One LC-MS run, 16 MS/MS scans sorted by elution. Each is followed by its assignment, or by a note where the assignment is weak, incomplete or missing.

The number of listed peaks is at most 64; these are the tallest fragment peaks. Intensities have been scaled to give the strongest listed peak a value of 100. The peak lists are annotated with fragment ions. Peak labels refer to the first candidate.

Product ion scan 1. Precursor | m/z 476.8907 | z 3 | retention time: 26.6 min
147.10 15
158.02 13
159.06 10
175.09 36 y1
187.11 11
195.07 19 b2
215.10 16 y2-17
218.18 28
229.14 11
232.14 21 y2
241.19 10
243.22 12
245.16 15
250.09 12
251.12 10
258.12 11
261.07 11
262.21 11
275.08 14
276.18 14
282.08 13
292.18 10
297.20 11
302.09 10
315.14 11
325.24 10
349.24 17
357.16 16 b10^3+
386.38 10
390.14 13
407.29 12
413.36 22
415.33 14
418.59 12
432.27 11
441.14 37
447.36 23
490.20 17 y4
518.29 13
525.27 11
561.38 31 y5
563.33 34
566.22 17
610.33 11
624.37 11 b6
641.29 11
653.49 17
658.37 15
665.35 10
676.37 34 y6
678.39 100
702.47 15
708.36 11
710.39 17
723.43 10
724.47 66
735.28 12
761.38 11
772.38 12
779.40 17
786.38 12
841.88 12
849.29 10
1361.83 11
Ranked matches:
  HGKPFGEDAEEGR (80%)

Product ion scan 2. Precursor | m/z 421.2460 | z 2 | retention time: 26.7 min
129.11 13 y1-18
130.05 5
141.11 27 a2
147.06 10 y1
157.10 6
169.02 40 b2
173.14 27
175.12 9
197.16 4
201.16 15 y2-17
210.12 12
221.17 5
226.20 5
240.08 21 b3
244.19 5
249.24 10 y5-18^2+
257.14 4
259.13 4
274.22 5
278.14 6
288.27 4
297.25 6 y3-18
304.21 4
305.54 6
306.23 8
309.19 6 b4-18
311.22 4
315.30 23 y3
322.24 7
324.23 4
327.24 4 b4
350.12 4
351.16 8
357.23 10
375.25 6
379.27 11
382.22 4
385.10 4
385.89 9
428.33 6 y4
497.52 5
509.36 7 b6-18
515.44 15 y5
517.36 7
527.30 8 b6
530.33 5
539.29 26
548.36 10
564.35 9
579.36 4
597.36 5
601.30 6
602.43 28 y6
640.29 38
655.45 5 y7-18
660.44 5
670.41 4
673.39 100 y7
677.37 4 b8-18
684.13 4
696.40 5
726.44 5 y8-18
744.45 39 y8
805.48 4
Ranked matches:
  PAASSLPAK (99%)
Mods: none
Theoretical neutral mass: 840.4705 Da
Error: +8.2 ppm
Intensity explained: 55%
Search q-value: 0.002
Source protein: glycine--tRNA ligase (CGC20_27985, A0A504X341)

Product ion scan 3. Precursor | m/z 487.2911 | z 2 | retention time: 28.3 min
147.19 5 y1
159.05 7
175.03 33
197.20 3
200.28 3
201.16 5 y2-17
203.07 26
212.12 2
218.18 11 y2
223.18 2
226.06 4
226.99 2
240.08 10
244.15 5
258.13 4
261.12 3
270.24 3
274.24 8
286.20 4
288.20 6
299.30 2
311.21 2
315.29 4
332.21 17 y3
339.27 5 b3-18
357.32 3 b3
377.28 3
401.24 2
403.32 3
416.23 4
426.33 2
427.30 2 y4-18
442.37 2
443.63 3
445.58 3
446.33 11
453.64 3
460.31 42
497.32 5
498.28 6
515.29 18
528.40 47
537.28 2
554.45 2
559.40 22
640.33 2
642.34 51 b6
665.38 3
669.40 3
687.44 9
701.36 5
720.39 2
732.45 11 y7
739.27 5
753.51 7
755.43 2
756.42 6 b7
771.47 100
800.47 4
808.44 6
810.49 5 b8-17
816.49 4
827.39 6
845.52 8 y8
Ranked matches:
  KLDTAINAK (95%)
Mods: none
Theoretical neutral mass: 972.5604 Da
Error: +7.4 ppm
Intensity explained: 22%
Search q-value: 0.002

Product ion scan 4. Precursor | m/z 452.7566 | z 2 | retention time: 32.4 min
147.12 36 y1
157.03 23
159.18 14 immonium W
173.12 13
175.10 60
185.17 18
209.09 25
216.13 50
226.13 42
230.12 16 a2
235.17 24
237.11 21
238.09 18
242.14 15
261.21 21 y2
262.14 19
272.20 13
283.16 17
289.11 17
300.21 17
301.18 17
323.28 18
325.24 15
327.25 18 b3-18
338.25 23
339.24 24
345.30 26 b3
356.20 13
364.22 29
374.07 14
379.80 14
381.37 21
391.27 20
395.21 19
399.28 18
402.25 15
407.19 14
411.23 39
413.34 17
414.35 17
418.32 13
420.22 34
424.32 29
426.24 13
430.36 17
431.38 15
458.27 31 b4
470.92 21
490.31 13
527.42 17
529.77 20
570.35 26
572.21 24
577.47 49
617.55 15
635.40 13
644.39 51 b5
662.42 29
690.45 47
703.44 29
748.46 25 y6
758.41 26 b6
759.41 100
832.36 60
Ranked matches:
  RTSIWNK (45%)

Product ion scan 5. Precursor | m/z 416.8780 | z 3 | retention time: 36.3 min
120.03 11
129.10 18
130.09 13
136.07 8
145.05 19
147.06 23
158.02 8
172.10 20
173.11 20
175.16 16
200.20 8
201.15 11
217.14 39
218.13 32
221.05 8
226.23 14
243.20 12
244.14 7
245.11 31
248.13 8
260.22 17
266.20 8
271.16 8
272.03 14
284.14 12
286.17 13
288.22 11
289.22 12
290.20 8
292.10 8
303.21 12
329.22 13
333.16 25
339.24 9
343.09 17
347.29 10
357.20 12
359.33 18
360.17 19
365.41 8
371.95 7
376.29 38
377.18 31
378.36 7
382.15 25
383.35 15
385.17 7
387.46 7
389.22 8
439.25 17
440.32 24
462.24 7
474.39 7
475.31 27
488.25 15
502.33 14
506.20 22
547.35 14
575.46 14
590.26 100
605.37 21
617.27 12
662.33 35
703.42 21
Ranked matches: no confident match

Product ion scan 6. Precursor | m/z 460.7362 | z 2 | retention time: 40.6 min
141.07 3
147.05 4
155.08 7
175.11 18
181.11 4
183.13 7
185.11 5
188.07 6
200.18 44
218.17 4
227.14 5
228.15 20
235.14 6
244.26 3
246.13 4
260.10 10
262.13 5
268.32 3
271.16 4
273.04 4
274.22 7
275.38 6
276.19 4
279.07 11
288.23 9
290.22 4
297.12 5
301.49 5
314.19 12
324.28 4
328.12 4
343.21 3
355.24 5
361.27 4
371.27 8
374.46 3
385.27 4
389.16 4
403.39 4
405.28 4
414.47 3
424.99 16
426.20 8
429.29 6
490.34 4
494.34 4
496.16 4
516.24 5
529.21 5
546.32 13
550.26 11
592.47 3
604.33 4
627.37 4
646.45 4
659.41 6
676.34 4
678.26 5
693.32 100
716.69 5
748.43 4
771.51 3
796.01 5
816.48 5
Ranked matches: unknown

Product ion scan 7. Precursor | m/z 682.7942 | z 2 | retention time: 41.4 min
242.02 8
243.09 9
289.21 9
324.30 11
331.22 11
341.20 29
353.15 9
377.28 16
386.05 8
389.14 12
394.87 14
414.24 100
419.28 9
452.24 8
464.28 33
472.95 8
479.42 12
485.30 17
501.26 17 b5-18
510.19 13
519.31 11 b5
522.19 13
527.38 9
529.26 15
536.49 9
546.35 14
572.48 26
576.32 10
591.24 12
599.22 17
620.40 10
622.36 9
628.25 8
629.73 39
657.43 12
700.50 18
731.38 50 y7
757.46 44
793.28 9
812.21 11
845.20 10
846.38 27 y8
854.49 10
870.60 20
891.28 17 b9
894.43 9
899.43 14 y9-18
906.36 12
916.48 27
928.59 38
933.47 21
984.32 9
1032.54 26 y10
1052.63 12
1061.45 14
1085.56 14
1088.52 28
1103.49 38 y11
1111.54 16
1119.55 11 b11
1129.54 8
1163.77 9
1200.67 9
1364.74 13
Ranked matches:
  TC(cam)ADADADAEVAR (85%)
Mods: carbamidomethylation on C2
Theoretical neutral mass: 1363.5674 Da
Error: +4.7 ppm
Intensity explained: 19%
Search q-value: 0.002
Source protein: Calpain-like_cysteine_peptidase_putative/GeneDB:L mjF.27.0490/GeneDB:LmjF.27.0500/GeneDB:LmjF.27.0510 (LDHU3_27.0680, A0A6J8FFW9)

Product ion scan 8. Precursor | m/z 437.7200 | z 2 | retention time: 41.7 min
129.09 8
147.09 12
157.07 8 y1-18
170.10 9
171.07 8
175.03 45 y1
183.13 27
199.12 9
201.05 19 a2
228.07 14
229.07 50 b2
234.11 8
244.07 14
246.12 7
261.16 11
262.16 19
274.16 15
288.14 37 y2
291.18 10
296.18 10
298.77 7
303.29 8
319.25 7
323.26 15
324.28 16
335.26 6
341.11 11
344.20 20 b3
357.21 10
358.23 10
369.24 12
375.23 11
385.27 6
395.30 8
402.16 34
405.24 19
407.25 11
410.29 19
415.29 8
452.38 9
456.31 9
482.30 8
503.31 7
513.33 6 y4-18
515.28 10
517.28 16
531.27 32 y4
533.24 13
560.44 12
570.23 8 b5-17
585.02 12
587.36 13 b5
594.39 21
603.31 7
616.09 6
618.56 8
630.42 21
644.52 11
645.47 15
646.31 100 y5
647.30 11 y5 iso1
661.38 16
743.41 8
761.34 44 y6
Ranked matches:
  LDDNELR (65%)

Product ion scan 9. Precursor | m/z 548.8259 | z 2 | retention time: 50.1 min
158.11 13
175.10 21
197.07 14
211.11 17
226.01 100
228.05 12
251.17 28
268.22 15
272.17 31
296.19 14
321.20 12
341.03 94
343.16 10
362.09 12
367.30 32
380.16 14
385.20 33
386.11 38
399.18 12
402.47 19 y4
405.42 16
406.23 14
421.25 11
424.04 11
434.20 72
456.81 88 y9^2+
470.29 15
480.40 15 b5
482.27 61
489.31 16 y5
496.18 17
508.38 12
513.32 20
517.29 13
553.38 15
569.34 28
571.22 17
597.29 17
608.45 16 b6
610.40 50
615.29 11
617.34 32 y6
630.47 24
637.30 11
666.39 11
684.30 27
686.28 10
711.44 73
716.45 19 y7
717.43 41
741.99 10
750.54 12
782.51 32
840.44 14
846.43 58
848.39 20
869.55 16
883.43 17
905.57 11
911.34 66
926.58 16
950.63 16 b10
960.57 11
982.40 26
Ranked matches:
  IAPVVQSPGTK (85%)
Mods: none
Theoretical neutral mass: 1095.6288 Da
Error: +7.7 ppm
Intensity explained: 13%
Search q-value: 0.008

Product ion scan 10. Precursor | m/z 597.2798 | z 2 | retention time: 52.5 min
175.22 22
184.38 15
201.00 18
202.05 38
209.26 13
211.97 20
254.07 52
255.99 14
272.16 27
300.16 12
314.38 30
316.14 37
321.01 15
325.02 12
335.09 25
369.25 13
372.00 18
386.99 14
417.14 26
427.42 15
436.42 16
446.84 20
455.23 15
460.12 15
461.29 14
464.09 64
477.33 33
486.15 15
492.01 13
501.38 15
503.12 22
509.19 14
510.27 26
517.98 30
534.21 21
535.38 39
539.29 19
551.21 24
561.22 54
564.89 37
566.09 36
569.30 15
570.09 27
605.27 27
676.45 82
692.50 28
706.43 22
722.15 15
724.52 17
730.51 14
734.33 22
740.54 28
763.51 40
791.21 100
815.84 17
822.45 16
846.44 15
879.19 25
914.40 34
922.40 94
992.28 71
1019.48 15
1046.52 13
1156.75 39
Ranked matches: unknown

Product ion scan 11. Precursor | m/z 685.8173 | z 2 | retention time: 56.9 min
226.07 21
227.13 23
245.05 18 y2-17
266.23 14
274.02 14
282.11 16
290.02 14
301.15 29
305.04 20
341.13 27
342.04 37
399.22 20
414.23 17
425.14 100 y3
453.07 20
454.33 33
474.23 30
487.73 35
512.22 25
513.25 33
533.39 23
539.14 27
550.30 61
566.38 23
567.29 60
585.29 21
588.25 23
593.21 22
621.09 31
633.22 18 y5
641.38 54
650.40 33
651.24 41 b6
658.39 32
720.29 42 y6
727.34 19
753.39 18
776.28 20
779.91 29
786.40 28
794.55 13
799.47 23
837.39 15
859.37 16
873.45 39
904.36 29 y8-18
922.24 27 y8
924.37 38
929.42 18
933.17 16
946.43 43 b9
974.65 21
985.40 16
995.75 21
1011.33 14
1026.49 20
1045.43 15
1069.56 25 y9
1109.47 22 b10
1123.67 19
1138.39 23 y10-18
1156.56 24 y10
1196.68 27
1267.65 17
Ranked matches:
  LTSFSDSAHYDK (85%)
Mods: none
Theoretical neutral mass: 1369.6150 Da
Error: +3.7 ppm
Intensity explained: 24%
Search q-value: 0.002

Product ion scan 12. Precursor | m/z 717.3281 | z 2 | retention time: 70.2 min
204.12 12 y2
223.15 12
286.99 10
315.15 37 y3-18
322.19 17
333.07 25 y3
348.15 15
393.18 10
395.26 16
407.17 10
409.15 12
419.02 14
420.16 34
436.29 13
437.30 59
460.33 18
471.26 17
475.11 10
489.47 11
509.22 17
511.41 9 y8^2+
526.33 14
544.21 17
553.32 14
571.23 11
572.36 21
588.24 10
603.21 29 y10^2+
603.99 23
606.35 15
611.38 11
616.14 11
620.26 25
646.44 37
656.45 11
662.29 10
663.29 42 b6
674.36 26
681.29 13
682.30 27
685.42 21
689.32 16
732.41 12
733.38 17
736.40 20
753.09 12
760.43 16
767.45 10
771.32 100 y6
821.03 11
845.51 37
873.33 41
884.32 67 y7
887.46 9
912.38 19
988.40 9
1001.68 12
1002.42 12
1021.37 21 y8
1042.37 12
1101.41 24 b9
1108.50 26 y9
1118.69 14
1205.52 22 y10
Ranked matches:
  LDPSHIC(cam)YDEGK (99%)
Mods: carbamidomethylation on C7
Theoretical neutral mass: 1432.6293 Da
Error: +8.6 ppm
Intensity explained: 32%
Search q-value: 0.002

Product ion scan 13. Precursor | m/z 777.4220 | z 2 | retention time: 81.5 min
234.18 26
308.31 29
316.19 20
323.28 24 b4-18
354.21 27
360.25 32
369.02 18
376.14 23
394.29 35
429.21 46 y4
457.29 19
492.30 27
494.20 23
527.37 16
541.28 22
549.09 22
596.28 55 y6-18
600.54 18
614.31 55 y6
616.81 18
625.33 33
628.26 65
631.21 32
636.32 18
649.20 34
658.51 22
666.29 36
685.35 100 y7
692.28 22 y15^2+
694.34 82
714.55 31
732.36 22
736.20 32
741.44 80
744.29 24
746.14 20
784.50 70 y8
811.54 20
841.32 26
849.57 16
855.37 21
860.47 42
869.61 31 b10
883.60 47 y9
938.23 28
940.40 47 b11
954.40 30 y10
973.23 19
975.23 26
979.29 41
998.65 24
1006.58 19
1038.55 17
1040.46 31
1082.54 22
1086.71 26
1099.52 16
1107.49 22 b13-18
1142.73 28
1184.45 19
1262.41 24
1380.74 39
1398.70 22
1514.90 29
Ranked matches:
  AVLGGDSAVVAANANPK (95%)
Mods: none
Theoretical neutral mass: 1552.8209 Da
Error: +5.5 ppm
Intensity explained: 27%
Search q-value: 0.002

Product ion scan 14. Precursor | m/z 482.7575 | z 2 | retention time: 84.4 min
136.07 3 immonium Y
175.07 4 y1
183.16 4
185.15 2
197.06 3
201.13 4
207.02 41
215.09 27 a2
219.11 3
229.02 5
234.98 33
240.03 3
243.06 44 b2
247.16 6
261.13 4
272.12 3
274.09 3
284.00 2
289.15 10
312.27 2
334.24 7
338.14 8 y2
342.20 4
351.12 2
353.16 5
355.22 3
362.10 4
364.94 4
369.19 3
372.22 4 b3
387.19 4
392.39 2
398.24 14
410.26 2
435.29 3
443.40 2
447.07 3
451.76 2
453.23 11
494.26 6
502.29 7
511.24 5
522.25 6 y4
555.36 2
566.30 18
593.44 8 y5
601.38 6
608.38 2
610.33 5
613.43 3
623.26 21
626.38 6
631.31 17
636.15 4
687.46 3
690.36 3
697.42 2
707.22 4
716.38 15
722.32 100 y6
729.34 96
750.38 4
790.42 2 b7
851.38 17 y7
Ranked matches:
  LEEAALYR (85%)
Mods: none
Theoretical neutral mass: 963.5025 Da
Error: -2.2 ppm
Intensity explained: 34%
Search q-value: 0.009

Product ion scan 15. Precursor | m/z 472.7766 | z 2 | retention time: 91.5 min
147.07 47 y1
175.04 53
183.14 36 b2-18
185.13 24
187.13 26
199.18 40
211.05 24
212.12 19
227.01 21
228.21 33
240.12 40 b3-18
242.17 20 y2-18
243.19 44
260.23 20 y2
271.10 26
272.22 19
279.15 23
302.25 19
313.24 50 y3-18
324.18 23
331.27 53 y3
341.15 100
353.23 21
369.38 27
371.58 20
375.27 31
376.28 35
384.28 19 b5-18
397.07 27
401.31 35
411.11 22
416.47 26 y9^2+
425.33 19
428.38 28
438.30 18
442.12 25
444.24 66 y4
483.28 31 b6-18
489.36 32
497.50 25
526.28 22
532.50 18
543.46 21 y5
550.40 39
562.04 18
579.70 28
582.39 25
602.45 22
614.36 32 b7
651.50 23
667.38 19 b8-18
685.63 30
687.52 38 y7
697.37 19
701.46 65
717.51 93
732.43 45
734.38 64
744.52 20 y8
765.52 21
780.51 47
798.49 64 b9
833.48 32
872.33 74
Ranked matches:
  (ac)-ASGGSVIAIK (98%)
Mods: acetylation on the N-terminus
Theoretical neutral mass: 943.5338 Da
Error: +5.1 ppm
Intensity explained: 28%
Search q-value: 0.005

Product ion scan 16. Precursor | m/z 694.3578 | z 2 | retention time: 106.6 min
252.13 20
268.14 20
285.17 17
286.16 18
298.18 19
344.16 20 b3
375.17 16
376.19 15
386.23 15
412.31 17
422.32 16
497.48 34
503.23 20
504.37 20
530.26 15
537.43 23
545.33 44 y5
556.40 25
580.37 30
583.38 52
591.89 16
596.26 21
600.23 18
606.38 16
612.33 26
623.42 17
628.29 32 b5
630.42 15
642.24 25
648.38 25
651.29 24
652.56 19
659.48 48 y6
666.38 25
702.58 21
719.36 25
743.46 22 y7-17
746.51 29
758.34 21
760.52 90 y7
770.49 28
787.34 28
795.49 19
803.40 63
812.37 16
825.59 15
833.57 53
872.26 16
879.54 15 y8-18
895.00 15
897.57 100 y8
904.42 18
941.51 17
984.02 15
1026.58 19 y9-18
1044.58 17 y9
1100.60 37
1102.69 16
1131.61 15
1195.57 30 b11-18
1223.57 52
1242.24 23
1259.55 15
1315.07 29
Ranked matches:
  DDLFHTNASIVR (80%)

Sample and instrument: The sample comes from Leishmania donovani. Conditions of this sample: strain: HU3; material: promastigote cells; time: mid-logarithmic growth phase; medium: RPMI with 10% fetal bovine serum and hemin. Peptides were generated by digestion with trypsin. Instrument used: LTQ Orbitrap Velos. Fragments were measured at unit resolution, so match them within 0.5 m/z.